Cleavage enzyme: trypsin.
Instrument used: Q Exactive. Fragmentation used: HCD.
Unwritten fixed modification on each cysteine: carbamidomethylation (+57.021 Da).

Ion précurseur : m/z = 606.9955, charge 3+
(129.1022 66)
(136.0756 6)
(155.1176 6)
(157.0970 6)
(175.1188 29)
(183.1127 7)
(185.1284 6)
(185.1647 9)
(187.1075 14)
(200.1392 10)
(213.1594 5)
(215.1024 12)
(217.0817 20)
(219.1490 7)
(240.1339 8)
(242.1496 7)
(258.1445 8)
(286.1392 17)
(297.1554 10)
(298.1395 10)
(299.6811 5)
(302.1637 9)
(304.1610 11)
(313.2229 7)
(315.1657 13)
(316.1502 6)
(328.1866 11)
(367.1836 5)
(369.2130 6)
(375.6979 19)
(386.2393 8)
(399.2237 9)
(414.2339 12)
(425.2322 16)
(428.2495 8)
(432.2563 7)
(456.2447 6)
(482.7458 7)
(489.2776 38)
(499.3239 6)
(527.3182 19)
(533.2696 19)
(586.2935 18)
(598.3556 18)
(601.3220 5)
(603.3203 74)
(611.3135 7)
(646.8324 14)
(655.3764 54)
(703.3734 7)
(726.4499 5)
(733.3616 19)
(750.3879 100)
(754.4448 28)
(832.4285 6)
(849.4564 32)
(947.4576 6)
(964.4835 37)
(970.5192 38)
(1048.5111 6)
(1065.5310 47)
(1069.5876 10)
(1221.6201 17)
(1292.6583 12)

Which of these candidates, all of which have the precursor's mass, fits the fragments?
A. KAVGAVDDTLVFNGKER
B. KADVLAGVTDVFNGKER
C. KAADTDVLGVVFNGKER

Answer: B (KADVLAGVTDVFNGKER).

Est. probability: 0.99
What each peak is: internal GV-CO at 129.1022, internal GV at 157.0970, y1 at 175.1188, b2-NH3 at 183.1127, internal LA at 185.1284, internal VL-CO at 185.1647, internal DV-CO at 187.1075, b2 at 200.1392, internal VL at 213.1594, internal DV at 215.1024, internal TD at 217.0817, internal KE-H2O at 240.1339, internal LAG at 242.1496, internal KE at 258.1445, internal ADV at 286.1392, b3-H2O at 297.1554, b3-NH3 at 298.1395, b6++ at 299.6811, y5++ at 302.1637, y2 at 304.1610, b3 at 315.1657, internal VTD at 316.1502, internal DVL at 328.1866, y6-NH3++ at 367.1836, b8-NH3++ at 369.2130, y6++ at 375.6979, a4 at 386.2393, internal ADVL at 399.2237, b4 at 414.2339, y7++ at 425.2322, b9++ at 428.2495, y3 at 432.2563, y8++ at 482.7458, y4 at 489.2776, a5 at 499.3239, b5 at 527.3182, y9++ at 533.2696, y5-NH3 at 586.2935, b6 at 598.3556, p-NH3+++ at 601.3220, y5 at 603.3203, y11++ at 611.3135, y12++ at 646.8324, b7 at 655.3764, y13++ at 703.3734, a8 at 726.4499, y6-NH3 at 733.3616, y6 at 750.3879, b8 at 754.4448, y7-NH3 at 832.4285, y7 at 849.4564, y8-NH3 at 947.4576, y8 at 964.4835, b10 at 970.5192, y9-NH3 at 1048.5111, y9 at 1065.5310, b11 at 1069.5876, y11 at 1221.6201, y12 at 1292.6583